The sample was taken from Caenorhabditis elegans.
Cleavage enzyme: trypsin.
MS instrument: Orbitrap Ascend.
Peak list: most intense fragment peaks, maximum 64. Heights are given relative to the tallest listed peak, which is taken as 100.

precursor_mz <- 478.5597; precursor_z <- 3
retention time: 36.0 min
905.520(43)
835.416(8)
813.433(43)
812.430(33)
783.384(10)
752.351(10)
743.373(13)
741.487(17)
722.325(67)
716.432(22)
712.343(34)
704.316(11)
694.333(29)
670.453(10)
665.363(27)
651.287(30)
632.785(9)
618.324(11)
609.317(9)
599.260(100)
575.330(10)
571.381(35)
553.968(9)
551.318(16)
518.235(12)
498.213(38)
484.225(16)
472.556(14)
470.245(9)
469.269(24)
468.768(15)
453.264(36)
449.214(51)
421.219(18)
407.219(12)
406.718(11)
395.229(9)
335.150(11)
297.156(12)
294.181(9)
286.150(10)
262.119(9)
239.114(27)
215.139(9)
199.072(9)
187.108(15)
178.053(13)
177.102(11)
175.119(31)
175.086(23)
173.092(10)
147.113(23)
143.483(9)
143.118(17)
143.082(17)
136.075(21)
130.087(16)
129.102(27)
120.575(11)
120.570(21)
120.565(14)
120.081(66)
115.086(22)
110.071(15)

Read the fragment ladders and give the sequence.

The 3+ precursor at m/z 478.5597 corresponds to a neutral mass of 1432.657 Da.

y series, read from the C-terminus, starting from water plus a proton (19.018):
y1 175.119: +156.101 = R
y2 335.150: +160.031 = C(+57.02)
y3 498.213: +163.063 = Y
y4 599.260: +101.047 = T
y5 712.343: +113.083 = L/I
y6 783.384: +71.041 = A
From the last y ion to the whole peptide (MH+): 650.28 = unidentified residues

The b ladder begins at 1.007 (a proton) and is read from the N-terminus:
b2 286.150: +285.143 = a gap that fits E + R, or V + W (order open)
b3 449.214: +163.064 = Y
b 651.287: +202.073 = a gap that fits A + M, or D + S (order open)
b 722.325: +71.038 = A
b 835.416: +113.091 = L/I

Together the steps give [285.143]Y[202.073]ALTYC(cam)R, with each open stretch written as its mass. Leu and Ile weigh the same, so both are written L.

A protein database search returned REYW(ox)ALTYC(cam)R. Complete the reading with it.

Gap 285.143 -> RE (285.144)
Gap 202.073 -> W(ox) (202.074)
Whole peptide: calculated 1432.656 Da, measured 1432.657.

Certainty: fairly confident
Assignments:
- 136.075: imm. Y
- 175.119: y1
- 286.150: b2
- 335.150: y2
- 421.219: a3
- 449.214: b3
- 472.556: precursor-H2O+++
- 484.225: y7-H2O++
- 498.213: y3
- 599.260: y4
- 651.287: b4
- 694.333: y5-H2O
- 704.316: b5-H2O
- 712.343: y5
- 722.325: b5
- 783.384: y6
- 835.416: b6